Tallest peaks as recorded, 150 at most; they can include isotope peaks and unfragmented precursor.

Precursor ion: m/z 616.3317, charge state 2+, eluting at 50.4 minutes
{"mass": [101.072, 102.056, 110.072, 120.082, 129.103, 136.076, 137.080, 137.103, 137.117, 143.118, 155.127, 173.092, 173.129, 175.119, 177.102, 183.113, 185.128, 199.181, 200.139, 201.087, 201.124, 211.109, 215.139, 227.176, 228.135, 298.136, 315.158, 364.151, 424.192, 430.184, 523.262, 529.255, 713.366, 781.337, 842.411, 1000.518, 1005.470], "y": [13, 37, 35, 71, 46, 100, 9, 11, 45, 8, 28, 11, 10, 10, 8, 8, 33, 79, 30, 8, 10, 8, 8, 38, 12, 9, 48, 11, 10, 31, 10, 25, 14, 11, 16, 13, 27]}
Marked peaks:
102.06  imm(E)
136.08  imm(Y)
137.08  imm(Y) iso1
137.12  y1-H2O
155.13  y1
173.09  internal EA-CO
185.13  internal AL
199.18  a2
201.09  internal EA
227.18  b2
298.14  y2-NH3
315.16  y2
364.15  internal YEA
430.18  y3
529.26  y4
713.37  y6
842.41  y7
1005.47  y8
Proposed peptide: LLYEALVDC[Carbamidomethyl]K[Label:13C(6)15N(2)] [confident, 99%]
PTMs: carbamidomethylation on C9 and a heavy SILAC label on K10
Molecular formula: C49[13C]6H90N10[15N]2O17S
Mass error: +6.4 ppm
Backbone bonds with an ion: 7 of 9
Protein: Eukaryotic translation initiation factor 3 subunit M (EIF3M, Q7L2H7)
Protein positions: 167-176
Stretches of unproven order: A5-L6

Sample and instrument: Recorded for this sample: organism: Homo sapiens; hepatitis C virus; strain: Huh7.5; material: cell lysate streptavidin pull-down; extract: biotinylated proteins, streptavidin enrichment, in-gel trypsin digest. Protease for the digest: trypsin. Fragmentation by HCD; spectra measured on Q Exactive.